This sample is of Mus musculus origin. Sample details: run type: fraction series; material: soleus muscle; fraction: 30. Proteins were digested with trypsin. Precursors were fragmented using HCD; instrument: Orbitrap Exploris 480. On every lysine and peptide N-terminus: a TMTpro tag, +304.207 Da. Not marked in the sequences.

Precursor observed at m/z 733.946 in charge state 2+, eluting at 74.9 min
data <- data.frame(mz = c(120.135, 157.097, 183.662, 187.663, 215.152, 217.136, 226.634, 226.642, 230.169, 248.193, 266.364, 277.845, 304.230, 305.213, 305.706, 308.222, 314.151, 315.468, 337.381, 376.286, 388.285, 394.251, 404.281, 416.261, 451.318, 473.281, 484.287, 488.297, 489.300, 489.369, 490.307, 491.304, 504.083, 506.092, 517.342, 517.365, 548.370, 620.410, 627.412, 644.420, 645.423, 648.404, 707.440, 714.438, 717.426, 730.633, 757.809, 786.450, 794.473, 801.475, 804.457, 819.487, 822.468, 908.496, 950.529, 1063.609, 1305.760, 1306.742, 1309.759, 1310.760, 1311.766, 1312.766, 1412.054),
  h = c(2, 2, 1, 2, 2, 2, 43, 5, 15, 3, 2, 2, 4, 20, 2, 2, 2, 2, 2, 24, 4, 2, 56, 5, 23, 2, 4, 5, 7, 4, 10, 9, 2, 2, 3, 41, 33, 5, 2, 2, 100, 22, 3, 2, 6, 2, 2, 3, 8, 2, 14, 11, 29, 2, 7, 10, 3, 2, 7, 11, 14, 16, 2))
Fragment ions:
y1 451.318
y2 548.370
y3 645.423
y5 819.487
y6 950.529
y7 1063.609
b1 404.281
b2 517.365
b3 648.404
b5 822.468
y3-H2O 627.412
y4-H2O 714.438
y5-H2O 801.475
b4-H2O 717.426
b5-H2O 804.457
a1 376.286
a2 489.369
a3 620.410
a5 794.473
whole tag 305.213
Possible sequences:
- VLMSSPPK - 98%
Mods: only the fixed ones
Formula: C54[13C]14H117N11[15N]4O17S
Intensity explained: 66%
Cleavages seen: 6 of 7
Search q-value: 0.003
Protein's organism: Mus musculus